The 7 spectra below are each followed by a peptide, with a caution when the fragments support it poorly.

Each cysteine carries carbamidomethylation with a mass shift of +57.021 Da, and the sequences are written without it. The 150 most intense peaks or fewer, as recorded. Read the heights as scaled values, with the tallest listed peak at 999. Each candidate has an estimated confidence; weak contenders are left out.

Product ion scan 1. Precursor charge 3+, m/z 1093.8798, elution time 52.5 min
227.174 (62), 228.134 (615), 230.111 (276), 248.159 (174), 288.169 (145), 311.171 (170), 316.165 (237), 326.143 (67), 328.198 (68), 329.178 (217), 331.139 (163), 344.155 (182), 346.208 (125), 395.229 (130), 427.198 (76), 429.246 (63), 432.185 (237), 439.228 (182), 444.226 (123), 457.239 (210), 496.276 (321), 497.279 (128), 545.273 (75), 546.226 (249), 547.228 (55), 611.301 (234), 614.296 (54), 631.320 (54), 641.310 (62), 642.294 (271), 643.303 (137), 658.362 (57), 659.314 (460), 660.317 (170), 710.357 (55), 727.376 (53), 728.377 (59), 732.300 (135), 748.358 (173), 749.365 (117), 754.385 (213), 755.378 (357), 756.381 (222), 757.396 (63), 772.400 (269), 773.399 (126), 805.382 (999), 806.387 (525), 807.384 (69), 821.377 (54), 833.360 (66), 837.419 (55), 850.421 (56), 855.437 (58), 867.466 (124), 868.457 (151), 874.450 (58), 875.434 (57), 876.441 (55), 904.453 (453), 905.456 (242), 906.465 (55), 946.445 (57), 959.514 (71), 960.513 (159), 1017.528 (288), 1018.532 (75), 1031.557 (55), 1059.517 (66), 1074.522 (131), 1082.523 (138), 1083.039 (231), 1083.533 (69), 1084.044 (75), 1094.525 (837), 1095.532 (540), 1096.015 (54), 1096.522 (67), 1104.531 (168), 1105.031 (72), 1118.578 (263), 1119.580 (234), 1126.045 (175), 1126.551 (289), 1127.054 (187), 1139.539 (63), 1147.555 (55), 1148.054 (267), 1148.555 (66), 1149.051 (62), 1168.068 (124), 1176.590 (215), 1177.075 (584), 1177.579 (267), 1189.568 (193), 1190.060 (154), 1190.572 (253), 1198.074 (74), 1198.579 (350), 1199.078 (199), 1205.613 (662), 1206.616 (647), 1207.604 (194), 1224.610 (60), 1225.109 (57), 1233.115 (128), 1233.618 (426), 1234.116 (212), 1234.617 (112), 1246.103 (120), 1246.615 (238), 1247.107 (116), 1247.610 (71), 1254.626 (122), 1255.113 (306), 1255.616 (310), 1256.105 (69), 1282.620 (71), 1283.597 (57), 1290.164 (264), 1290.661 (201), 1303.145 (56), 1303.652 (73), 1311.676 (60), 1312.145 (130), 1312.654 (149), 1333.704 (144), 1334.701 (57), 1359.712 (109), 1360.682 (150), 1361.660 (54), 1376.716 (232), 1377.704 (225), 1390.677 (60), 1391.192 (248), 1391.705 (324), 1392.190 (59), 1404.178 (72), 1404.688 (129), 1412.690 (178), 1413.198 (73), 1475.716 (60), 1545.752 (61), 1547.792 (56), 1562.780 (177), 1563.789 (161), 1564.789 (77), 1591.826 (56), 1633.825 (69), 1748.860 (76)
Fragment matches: no ion series assigned
Proposed peptide: unknown

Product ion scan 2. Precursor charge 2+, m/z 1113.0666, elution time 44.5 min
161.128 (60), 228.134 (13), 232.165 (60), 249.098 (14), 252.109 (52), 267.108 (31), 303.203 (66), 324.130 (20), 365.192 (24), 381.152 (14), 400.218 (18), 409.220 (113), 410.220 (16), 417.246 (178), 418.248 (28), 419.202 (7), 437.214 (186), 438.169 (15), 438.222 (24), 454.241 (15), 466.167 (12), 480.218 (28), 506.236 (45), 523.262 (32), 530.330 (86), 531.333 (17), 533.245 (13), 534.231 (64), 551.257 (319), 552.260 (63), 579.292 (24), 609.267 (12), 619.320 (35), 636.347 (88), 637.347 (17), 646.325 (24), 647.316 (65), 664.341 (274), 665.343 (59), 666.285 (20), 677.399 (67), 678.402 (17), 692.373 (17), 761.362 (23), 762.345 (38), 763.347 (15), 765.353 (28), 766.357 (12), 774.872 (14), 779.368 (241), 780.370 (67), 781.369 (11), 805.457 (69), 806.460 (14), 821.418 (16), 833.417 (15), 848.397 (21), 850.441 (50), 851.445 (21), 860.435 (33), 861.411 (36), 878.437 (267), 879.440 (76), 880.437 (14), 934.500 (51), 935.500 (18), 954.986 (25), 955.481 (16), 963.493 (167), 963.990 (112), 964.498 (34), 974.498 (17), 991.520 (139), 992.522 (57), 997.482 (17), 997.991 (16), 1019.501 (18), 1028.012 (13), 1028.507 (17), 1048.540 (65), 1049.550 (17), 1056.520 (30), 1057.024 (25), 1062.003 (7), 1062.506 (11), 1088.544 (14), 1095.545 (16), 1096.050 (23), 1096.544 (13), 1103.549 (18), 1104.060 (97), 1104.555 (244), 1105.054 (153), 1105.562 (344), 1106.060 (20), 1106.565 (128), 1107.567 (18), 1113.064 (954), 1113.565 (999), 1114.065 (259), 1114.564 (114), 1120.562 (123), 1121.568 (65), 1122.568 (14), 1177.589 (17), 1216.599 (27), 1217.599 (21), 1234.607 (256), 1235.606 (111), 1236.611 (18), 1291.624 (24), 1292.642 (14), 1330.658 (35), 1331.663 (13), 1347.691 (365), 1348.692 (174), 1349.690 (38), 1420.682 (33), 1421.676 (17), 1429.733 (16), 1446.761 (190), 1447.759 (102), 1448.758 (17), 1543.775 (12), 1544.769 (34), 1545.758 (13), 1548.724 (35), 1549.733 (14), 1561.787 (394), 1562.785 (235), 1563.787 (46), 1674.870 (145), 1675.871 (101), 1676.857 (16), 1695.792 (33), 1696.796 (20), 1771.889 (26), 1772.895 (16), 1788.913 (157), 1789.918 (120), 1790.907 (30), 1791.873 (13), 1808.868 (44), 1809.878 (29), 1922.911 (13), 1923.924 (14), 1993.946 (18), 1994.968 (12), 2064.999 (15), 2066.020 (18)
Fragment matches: no ion series assigned
Proposed peptide: unidentified

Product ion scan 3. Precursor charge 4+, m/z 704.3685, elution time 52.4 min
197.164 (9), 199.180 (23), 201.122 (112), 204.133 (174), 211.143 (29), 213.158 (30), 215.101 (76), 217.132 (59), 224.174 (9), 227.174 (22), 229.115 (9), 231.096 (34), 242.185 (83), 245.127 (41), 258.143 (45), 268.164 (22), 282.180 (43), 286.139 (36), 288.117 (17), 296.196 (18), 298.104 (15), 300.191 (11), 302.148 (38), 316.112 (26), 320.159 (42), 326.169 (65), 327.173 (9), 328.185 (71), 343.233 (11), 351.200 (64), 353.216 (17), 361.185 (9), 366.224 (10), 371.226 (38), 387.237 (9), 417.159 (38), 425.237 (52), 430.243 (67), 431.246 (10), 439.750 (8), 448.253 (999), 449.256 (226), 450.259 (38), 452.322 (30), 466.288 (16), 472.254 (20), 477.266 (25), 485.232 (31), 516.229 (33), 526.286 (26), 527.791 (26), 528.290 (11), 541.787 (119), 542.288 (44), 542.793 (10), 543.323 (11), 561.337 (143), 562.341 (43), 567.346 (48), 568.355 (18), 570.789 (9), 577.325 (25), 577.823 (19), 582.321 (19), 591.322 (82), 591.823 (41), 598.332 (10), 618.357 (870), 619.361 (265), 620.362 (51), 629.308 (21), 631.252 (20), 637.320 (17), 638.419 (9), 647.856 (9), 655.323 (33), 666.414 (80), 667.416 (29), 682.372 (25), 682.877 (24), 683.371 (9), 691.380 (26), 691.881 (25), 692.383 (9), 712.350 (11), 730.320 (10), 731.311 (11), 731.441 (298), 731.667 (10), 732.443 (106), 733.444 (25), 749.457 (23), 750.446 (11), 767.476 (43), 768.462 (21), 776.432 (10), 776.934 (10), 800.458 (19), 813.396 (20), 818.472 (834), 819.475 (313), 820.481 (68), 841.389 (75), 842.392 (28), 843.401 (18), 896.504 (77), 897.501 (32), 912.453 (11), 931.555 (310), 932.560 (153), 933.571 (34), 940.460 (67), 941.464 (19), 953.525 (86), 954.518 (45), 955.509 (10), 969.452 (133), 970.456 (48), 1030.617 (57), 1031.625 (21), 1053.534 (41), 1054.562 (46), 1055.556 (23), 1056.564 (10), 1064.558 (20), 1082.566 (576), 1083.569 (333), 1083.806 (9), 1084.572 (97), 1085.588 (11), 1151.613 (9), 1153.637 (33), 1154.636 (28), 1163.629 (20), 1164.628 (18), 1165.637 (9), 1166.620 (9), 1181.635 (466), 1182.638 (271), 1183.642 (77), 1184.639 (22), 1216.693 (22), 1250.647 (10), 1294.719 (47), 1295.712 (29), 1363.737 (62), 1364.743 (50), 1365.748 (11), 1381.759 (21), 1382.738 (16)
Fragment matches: no ion series assigned
Proposed peptide: no confident match

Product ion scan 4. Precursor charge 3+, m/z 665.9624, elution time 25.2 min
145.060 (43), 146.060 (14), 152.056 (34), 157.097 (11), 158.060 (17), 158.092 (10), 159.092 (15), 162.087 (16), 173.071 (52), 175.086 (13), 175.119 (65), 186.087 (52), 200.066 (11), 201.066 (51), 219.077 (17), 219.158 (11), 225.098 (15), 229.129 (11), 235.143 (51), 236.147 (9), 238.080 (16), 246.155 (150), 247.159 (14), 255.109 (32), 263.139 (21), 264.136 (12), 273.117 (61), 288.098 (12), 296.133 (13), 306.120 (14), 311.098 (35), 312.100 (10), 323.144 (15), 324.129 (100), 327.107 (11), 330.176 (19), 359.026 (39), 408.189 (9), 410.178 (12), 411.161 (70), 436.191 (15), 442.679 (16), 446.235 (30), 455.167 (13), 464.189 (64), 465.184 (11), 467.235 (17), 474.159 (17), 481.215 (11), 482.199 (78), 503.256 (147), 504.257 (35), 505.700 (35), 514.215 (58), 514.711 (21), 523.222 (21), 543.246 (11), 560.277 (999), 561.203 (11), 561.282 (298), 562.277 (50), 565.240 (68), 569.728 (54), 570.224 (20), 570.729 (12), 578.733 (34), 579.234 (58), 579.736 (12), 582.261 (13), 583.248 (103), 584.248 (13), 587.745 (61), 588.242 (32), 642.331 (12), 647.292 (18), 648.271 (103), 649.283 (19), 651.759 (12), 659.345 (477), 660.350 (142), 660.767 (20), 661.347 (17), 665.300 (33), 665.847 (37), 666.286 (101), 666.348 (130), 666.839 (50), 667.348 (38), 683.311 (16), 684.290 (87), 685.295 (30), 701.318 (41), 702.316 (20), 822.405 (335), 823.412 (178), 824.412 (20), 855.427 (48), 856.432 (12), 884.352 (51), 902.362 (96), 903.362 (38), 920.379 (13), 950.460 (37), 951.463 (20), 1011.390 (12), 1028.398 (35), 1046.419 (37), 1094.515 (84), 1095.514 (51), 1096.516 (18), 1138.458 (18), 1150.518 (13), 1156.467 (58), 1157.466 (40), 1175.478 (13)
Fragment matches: no ion series assigned
Proposed peptide: no peptide assigned

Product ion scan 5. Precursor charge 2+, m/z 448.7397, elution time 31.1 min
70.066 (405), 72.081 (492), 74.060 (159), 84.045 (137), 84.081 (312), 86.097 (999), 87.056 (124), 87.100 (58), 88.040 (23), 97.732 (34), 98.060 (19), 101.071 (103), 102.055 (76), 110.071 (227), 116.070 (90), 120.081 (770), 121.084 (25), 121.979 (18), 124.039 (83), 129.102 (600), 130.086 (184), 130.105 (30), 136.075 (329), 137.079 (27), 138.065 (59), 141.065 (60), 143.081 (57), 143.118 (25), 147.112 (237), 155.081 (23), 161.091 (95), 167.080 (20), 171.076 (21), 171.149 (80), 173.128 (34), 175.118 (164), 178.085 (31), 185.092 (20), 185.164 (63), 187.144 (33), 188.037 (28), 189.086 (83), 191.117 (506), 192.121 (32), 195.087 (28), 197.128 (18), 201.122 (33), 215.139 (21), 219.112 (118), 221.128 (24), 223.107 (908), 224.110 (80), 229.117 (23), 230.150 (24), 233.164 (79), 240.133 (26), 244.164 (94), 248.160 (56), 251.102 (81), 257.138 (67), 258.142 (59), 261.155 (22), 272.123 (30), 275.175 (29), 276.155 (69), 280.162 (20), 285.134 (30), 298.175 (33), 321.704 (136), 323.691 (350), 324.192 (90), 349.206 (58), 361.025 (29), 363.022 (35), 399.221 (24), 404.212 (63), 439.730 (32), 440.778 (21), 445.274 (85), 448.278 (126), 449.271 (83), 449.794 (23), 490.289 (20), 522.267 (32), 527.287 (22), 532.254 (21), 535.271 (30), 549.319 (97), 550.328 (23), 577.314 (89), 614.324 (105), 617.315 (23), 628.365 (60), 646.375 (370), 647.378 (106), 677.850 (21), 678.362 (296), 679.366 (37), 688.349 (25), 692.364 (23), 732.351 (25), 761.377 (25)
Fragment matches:
147.112	y1 +K
248.160	y2 +T
349.206	y3 +T
549.319	y5 +SL
646.375	y6 +P
323.691	y6++
251.102	b2 +SY
129.102	y1-H2O
130.086	y1-NH3
230.150	y2-H2O
628.365	y6-H2O
732.351	b7-H2O
223.107	a2
439.730	precursor-H2O++
298.175	int(PSL)
399.221	int(PSLT)
70.066	imm(P)
74.060	imm(T)
84.081	imm(K-NH3)
86.097	imm(L/I)
136.075	imm(Y)
87.100	imm(L/I) isotope
130.105	y1-H2O isotope
137.079	imm(Y) isotope
224.110	a2 isotope
324.192	y6++ isotope
647.378	y6 isotope
Proposed peptide: SYPSLTTK
Estimated confidence: 65%
Other candidates: none

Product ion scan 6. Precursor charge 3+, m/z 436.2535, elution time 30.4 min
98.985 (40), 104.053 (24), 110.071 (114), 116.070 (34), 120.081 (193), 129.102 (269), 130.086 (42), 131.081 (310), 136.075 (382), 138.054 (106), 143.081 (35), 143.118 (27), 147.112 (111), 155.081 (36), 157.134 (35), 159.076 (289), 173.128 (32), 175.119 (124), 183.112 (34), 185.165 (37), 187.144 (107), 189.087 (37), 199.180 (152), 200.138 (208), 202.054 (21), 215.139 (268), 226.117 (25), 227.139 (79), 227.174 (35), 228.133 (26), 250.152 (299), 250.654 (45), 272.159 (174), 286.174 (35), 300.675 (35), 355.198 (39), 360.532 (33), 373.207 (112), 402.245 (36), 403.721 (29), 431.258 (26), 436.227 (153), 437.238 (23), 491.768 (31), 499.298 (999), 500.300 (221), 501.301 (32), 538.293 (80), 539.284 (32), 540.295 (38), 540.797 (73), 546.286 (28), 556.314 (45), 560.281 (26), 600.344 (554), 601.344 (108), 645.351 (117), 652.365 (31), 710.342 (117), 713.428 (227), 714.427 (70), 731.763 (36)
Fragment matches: no ion series assigned
Proposed peptide: unassigned

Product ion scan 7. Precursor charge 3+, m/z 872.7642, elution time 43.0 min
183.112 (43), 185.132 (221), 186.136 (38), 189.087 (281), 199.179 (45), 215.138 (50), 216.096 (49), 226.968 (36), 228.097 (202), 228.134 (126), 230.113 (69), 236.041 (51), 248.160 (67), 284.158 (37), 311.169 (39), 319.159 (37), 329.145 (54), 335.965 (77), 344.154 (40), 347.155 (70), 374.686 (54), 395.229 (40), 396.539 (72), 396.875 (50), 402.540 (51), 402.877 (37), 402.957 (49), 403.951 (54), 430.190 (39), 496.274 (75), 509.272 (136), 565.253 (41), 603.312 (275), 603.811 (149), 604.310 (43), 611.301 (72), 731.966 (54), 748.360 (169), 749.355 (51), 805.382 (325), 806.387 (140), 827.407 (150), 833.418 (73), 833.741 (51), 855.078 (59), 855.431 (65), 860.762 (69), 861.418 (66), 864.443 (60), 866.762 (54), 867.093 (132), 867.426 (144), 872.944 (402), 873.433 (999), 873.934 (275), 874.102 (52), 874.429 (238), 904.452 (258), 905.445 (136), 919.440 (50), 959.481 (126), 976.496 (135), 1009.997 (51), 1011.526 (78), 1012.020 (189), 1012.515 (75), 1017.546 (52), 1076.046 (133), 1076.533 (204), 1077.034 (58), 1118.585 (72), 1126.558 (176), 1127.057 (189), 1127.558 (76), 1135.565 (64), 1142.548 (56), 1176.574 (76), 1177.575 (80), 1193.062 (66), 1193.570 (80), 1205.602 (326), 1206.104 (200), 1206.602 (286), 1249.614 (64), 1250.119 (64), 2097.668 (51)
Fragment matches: no ion series assigned
Proposed peptide: no confident match

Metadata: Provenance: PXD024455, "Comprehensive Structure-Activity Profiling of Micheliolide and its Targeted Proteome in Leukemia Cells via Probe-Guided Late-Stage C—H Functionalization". The sample under study is from Homo sapiens. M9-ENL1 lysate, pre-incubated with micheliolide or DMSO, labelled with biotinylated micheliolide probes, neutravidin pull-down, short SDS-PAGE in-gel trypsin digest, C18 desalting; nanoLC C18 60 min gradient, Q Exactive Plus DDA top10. The sample: strain: M9-ENL1; material: cell lysate; extract: neutravidin pull-down with biotinylated micheliolide probe. Digestion enzyme: trypsin. The instrument was Q Exactive Plus, and the fragmentation method was HCD.